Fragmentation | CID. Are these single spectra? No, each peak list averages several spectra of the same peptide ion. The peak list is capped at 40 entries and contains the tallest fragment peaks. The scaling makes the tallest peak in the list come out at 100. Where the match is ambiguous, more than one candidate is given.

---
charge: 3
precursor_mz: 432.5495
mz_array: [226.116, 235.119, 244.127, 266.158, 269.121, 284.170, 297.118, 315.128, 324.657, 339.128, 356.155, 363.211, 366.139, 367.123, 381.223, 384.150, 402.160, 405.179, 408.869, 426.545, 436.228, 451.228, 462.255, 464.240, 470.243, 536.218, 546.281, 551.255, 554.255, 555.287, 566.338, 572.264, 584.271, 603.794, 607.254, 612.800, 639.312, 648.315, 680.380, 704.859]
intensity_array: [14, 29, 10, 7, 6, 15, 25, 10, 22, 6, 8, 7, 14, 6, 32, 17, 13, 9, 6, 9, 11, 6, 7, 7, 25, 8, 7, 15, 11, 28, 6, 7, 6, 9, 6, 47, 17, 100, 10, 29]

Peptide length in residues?
The peptide is 12 residues long.

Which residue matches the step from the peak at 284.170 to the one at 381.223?
Peak-to-peak difference 97.053; matches proline (P), residue mass 97.053.

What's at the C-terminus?
The residue is lysine (K).

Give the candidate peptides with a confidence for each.
* ADGEDKNGKPHK - 0.99

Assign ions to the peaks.
648.32 prec^2, 612.80 y11^2, 381.22 y3, 555.29 y10^2, 284.17 y2, 680.38 y6, 603.79 y11-H2O^2, 426.55 prec-H2O^3, 266.16 y2-H2O, 363.21 y3-H2O, 462.26 y8^2, 546.28 y10-H2O^2, 566.34 y5, 408.87 y11^3